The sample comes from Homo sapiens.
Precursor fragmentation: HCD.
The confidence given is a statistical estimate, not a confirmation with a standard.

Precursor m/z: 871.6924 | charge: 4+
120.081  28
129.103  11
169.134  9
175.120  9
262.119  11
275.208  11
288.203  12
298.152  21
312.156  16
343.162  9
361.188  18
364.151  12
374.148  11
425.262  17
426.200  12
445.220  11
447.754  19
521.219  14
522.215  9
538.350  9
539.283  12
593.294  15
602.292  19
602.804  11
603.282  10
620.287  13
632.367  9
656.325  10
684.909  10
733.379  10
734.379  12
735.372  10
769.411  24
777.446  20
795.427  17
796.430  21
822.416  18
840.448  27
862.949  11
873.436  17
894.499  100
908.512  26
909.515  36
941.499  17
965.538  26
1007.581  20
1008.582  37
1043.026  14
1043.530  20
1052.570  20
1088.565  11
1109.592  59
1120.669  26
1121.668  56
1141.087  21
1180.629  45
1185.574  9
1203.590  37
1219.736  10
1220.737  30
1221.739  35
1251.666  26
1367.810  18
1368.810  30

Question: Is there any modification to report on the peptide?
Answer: No, none.

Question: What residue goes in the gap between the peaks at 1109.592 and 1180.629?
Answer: A difference of 71.037 is observed; it matches alanine (A), residue mass 71.037.

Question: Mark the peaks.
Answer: y1 175.120; y2 288.203; y3 425.262; y4 538.350; y7 894.499; y7²⁺ 447.754; y8 965.538; y9 1052.570; y10 1109.592; y11 1180.629; y12 1251.666; y15²⁺ 822.416; y19²⁺ 1043.026; y21²⁺ 1141.087; b6 656.325; b7 769.411; b8 840.448; b9 941.499; b10 1088.565; b11 1203.590; y16-H2O²⁺ 862.949; b11-H2O 1185.574; b11-H2O²⁺ 593.294; internal FN 262.119; internal DPV 312.156; internal DNI 343.162; internal VFN 361.188; internal TFD 364.151; internal PVDN 426.200; internal PVDNI 539.283; imm. F 120.081; y19²⁺ 13C 1043.530

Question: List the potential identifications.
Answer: APTKEELATFDPVDNIVFNMAAGSAPMQLHLR (prob. 0.99)

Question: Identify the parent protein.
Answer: Apolipoprotein M (APOM, O95445), residues 54 to 85.